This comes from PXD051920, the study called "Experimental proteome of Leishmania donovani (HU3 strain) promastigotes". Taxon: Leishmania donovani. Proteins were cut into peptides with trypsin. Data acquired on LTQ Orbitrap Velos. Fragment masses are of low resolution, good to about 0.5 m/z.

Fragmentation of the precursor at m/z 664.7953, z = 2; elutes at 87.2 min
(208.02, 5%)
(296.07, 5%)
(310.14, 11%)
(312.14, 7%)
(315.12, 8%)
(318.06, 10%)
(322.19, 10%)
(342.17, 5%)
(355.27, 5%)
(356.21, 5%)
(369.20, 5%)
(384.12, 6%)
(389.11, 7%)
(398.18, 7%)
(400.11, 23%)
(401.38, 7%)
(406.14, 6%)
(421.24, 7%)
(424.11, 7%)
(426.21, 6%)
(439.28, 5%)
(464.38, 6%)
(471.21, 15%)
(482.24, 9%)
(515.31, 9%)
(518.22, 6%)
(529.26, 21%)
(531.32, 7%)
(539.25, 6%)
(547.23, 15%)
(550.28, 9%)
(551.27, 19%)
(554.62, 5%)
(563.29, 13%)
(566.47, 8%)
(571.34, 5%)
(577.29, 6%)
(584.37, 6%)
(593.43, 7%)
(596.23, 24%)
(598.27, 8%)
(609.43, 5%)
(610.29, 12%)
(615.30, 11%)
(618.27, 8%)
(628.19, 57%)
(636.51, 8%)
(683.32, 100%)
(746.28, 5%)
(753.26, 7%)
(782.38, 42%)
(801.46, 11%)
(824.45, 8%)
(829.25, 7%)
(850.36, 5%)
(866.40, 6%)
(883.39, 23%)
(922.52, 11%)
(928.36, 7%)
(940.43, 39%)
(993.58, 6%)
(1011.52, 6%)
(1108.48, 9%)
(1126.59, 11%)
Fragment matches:
318.06,b3
322.19,y2
389.11,b4
471.21,y8++
482.24,y3
529.26,b6-H2O
547.23,b6
596.23,y4
618.27,a7
628.19,b7-H2O
683.32,y5
782.38,y6
866.40,y7-NH3
883.39,y7
922.52,y8-H2O
940.43,y8
1011.52,y9
1108.48,y10-H2O
1126.59,y10
Likeliest peptide: AMDAGTVSNC[+57.0215]FR
Reliability: 99%
Mods: carbamidomethylation on C10; Chemical formula: C53H85N17O19S2; Calculated mass: 1327.5649 Da; Mass error: +8.4 ppm; Explained intensity: 55%; Backbone bonds with an ion: 9 of 11; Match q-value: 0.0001; Precursor neutral mass: 1327.576 Da; Residues the ladder does not order: A1-M2, F11-R12